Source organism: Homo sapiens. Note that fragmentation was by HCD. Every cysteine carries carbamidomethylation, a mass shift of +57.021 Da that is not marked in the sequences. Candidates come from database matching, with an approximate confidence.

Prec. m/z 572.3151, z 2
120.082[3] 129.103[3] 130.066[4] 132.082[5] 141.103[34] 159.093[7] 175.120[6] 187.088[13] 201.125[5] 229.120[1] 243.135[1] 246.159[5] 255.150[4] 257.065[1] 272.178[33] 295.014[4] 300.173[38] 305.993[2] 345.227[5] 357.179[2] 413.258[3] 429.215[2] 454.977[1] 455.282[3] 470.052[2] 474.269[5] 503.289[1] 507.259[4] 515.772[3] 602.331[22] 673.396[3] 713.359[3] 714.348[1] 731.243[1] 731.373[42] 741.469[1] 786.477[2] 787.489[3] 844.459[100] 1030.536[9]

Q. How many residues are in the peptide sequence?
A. Its length is 9 residues.

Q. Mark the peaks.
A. y1 (175.120); y2 (246.159); y3 (345.227); y4 (474.269); y5 (602.331); y6 (731.373); y7 (844.459); y8 (1030.536); y8^2+ (515.772); b2 (300.173); b3 (413.258); y6-18 (713.359); y6-17 (714.348); y8-17^2+ (507.259); a2 (272.178); internal-EV-28 (201.125); internal-EV (229.120); internal-LE (243.135); internal-QEV (357.179); internal-WLE (429.215); imm(W) (159.093)

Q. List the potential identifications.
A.
1) LWLEQEVAR (confidence 0.99)

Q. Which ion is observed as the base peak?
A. m/z 844.459, ion y7, the last 7 residues (LEQEVAR), charge 1+.

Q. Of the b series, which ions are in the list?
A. b2 and b3.

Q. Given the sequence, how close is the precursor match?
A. The m/z should be 572.3115 in theory, so the error is +6.3 ppm.

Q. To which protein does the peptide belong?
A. Putative ciliary rootlet coiled-coil protein-like 1 protein (CROCCP2, Q86T23), residues 96 to 104.